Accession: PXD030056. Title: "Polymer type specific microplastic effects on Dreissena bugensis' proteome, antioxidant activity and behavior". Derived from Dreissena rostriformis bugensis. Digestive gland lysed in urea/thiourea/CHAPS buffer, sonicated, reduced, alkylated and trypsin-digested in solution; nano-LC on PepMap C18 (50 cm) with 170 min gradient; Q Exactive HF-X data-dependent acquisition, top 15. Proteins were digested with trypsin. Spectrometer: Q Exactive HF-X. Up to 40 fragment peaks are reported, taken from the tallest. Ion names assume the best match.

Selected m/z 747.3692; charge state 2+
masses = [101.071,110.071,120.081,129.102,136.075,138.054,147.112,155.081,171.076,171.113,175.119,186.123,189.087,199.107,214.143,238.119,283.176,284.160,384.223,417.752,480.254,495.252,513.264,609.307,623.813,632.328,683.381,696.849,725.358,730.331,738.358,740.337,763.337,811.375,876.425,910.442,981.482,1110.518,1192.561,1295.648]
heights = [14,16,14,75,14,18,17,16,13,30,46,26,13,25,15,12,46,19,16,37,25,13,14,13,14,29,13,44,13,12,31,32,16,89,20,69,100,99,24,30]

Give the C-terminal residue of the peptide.
Arginine, symbol R.

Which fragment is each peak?
* 175.119 = y1 +R
* 480.254 = y4 +SFA
* 740.337 = y6 +ME
* 811.375 = y7 +A
* 910.442 = y8 +V
* 981.482 = y9 +A
* 1110.518 = y10 +E
* 1295.648 = y12 +GK
* 696.849 = y13^2 +P
* 199.107 = b2 +TP
* 384.223 = b4 +GK
* 513.264 = b5 +E
* 238.119 = b3-H2O
* 495.252 = b5-H2O
* 171.113 = a2
* 155.081 = internal-PG
* 186.123 = internal-GK
* 283.176 = internal-PGK
* 120.081 = Imm-F

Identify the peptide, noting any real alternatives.
TPGKEAVAMESFAR, good, 90%

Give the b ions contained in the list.
b2, b4 and b5.

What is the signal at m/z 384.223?
The annotation at m/z 384.223 is b4, which stands for the first 4 residues (TPGK), charge 1+.

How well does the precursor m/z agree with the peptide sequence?
Compared with the calculated m/z (747.3745), the error amounts to -7.1 ppm.